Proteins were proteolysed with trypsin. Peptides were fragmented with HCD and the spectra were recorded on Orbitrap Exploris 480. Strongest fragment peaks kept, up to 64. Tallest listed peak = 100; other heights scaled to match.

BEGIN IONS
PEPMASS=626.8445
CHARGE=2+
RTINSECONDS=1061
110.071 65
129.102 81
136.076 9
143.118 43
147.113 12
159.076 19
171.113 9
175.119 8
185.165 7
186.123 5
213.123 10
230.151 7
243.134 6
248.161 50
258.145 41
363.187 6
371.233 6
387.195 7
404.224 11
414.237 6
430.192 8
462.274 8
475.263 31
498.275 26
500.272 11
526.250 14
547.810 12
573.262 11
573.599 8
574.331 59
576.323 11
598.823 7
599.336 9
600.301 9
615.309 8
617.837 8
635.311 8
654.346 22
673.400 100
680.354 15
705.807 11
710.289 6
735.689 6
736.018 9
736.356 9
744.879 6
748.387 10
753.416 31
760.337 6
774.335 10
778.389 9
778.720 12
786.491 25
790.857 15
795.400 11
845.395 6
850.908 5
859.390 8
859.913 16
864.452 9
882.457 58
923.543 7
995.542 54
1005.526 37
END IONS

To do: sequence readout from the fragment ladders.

The precursor, m/z 626.8445 with charge state 2+, has neutral mass 1251.674 Da.

y ladder from the C-terminus, baseline water + proton = 19.018:
y1 147.113: +128.095 = K
y2 248.161: +101.048 = T
y3 363.187: +115.026 = D
y4 526.250: +163.063 = Y
y5 654.346: +128.096 = K
y6 753.416: +99.070 = V
y7 882.457: +129.041 = E
y8 995.542: +113.085 = L/I
MH+ minus the last y ion: 257.14 = tentatively E + K, or R + T, order unknown

Reading from the N-terminal end, the b series starts at a proton (1.007):
b2 159.076: +158.069 = tentatively A + S, or G + T, order unknown
b3 258.145: +99.069 = V
b4 371.233: +113.088 = L/I
b5 500.272: +129.039 = E
b6 599.336: +99.064 = V
b(n) 1005.526: +406.190 = residues not identified by this step
Remainder from the last b ion to MH+ minus water: 229.15 = tentatively K + T, order unknown

Reading, N- to C-terminus: <158.069>VLEVKYDTK (unresolved stretches are given as masses). Each L may be isoleucine.

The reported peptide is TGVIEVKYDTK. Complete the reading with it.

TG accounts for the 158.069 gap (calc. 158.069).
The whole peptide comes to 1251.671 Da, against 1251.674 measured.

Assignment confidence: confident, 99%
Fragment ions: {"129.102": "y1-18", "136.076": "imm Y", "147.113": "y1", "159.076": "b2", "230.151": "a3", "248.161": "y2", "258.145": "b3", "363.187": "y3", "371.233": "b4", "498.275": "y8^2", "500.272": "b5", "526.250": "y4", "547.810": "y9^2", "576.323": "y10^2", "599.336": "b6", "617.837": "parent-18^2", "654.346": "y5", "753.416": "y6", "864.452": "y7-18", "882.457": "y7", "995.542": "y8", "1005.526": "b9"}